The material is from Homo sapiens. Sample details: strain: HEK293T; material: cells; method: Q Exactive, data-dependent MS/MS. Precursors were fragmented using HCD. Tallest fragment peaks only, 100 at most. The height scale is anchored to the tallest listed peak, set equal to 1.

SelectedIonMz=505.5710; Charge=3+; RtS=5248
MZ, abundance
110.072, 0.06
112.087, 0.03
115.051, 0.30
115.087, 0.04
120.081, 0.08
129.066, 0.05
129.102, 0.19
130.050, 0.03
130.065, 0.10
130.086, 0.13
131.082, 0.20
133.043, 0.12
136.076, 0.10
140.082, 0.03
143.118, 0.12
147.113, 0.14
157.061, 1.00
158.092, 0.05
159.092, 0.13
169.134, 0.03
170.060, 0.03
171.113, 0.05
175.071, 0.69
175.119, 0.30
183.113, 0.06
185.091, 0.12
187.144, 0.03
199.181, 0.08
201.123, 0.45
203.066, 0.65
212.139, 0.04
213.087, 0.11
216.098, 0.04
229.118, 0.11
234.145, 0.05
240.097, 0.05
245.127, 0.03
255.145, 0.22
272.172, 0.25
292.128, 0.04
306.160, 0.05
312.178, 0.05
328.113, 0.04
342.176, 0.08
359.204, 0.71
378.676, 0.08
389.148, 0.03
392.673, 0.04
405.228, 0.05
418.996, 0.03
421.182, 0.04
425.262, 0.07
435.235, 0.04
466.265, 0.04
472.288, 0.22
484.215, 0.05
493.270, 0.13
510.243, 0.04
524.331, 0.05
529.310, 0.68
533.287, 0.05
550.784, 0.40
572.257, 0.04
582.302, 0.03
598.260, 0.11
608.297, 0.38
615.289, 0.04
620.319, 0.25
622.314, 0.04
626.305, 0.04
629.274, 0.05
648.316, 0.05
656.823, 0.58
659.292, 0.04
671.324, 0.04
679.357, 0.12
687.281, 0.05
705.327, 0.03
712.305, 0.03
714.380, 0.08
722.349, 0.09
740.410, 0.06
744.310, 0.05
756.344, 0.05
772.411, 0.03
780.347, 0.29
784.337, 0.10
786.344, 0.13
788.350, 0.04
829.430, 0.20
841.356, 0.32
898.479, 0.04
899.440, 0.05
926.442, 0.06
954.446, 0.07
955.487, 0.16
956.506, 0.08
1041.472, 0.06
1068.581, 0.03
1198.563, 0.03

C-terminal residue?
Arginine (R).

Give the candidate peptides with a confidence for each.
* SDPDDRGGWGISPR [0.99]

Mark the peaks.
112.087 is Imm-R-NH3, 115.051 is int GG, 143.118 is int GI-CO, 158.092 is y1-NH3, 159.092 is Imm-W, 171.113 is int GI, 175.071 is a2, 175.119 is y1, 183.113 is int IS-H2O, 185.091 is int SP, 201.123 is int IS, 203.066 is b2, 213.087 is int DP, 255.145 is y2-NH3, 272.172 is y2, 328.113 is int DPD, 342.176 is y3-NH3, 359.204 is y3, 472.288 is y4, 484.215 is int PDDR, 493.270 is y9 2+, 529.310 is y5, 550.784 is y10 2+, 598.260 is int PDDRGG, 608.297 is y11 2+, 648.316 is y12-NH3 2+, 656.823 is y12 2+, 705.327 is y13-H2O 2+, 772.411 is y7, 829.430 is y8, 1198.563 is y11-NH3
Looks chimeric with: DLC(cam)SQVMR, charge 2, m/z 504.73; its peaks: 229.118 is b2, 306.160 is y2, 389.148 is b3, 405.228 is y3, 533.287 is y4, 620.319 is y5, 780.347 is y6